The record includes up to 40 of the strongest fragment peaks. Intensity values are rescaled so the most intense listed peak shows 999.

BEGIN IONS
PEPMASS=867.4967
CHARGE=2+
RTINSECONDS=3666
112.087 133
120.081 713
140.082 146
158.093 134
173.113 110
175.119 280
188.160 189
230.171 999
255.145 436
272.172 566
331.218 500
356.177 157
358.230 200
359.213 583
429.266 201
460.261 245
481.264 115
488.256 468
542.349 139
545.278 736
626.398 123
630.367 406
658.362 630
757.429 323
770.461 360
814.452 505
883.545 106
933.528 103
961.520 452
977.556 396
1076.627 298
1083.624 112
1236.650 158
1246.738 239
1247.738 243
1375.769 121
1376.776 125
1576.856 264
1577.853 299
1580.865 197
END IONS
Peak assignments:
175.12,y1 +R
272.17,y2 +P
626.40,y6
977.56,y9 +GFF
1076.63,y10 +V
1246.74,y12 +GI
1375.77,y13 +E
359.21,b1 +[TMT6plex]-E
488.26,b2 +E
545.28,b3 +G
658.36,b4 +I
757.43,b5 +V
814.45,b6 +G
961.52,b7 +F
1236.65,b10 +FAG
158.09,y1-NH3
255.15,y2-NH3
331.22,a1
460.26,a2
630.37,a4
933.53,a7
112.09,imm. R-NH3
120.08,imm. F
230.17,whole tag
1247.74,y12 M+1
1376.78,y13 M+1
Top candidate: [TMT6plex]-EEGIVGFFAGLIPR, 99%
PTMs: a TMT 6/10/11-plex tag on the N-terminus
Calculated monoisotopic mass: 1732.9715 Da
Precursor mass error: +4.2 ppm
Bond coverage: 11 of 13
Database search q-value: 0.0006
Taxon: Mus musculus
Precursor neutral mass: 1732.979 Da

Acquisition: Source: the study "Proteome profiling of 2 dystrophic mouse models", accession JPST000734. Taxonomy: Mus musculus. Recorded for this sample: strain: C57BL/6 background; material: tibialis anterior muscle; health: mixed: healthy and Duchenne muscular dystrophy models; time: 80 weeks of age; multiplexed genotypes: wild type, mdx, mdx52 (3 mice each); fraction: IEF fraction 46. Proteolytic enzyme: trypsin. Instrument used: Q Exactive. Fragmentation used: HCD.